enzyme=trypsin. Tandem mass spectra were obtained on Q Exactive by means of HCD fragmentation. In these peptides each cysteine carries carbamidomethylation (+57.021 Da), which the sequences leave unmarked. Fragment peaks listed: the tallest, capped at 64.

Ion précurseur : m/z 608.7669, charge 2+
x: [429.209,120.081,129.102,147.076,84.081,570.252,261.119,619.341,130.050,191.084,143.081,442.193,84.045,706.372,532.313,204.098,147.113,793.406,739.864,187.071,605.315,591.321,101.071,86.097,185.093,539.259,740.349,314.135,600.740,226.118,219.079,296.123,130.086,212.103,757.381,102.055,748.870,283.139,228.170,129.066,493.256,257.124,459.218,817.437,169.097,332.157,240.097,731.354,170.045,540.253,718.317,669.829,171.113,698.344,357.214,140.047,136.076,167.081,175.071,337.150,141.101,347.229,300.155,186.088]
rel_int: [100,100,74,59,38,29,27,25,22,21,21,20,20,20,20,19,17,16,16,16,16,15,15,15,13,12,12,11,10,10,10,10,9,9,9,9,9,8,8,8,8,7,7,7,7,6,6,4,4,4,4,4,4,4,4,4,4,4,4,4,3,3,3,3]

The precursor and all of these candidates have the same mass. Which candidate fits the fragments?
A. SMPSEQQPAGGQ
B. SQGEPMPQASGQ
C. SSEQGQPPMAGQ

A (SMPSEQQPAGGQ). Matched b and y ion counts: 6 for A, 3 for B and 3 for C.

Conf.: secure
Fragment assignments: Imm-E-H2O = 84.045, Imm-Q = 101.071, Imm-E = 102.055, y1-H2O = 129.066, y1-NH3 = 130.050, y1 = 147.076, y2-H2O = 186.088, y2-NH3 = 187.071, a2 = 191.084, y2 = 204.098, b2 = 219.079, int(PAG) = 226.118, y3 = 261.119, int(PAGG) = 283.139, int(PSE-H2O) = 296.123, int(PSE) = 314.135, y4 = 332.157, y5 = 429.209, int(PSEQ) = 442.193, int(PSEQQ) = 570.252